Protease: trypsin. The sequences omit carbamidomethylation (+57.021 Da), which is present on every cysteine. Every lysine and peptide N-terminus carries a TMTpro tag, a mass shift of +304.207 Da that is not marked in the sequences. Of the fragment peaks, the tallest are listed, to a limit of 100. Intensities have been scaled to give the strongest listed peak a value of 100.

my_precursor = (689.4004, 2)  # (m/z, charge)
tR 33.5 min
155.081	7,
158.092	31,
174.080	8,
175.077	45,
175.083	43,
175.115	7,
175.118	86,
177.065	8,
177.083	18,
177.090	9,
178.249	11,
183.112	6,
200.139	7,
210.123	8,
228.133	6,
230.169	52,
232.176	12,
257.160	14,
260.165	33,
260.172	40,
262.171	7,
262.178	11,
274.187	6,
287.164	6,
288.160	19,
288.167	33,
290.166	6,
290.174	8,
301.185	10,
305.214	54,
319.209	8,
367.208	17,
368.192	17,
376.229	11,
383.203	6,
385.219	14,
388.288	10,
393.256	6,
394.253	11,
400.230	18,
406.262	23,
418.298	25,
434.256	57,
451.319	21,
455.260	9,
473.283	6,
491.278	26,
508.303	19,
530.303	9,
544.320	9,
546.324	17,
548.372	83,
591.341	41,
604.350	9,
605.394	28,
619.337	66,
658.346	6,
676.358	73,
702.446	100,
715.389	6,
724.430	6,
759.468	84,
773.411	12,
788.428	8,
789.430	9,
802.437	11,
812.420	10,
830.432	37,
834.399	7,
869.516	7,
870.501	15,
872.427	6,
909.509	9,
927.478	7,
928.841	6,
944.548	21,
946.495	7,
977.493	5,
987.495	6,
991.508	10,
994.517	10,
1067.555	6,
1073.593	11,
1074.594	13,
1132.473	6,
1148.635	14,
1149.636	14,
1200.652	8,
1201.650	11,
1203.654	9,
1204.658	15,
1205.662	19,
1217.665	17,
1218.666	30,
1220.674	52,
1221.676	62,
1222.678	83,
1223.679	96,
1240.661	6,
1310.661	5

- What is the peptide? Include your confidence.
  EGQGPGPK
Assignment confidence: 0.99
Lower-ranked matches: none

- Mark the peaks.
  305.214,whole tag
406.262,a1
434.256,b1
451.319,y1
491.278,b2
548.372,y2
591.341,a3
605.394,y3
619.337,b3
658.346,b4-18
676.358,b4
702.446,y4
759.468,y5
773.411,b5
802.437,a6
812.420,b6-18
830.432,b6
870.501,y6-17
927.478,b7
944.548,y7

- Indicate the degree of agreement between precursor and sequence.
  The calculated m/z is 689.4027, so the error is -3.4 ppm.

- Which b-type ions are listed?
  b1, b2, b3, b4, b5, b6 and b7.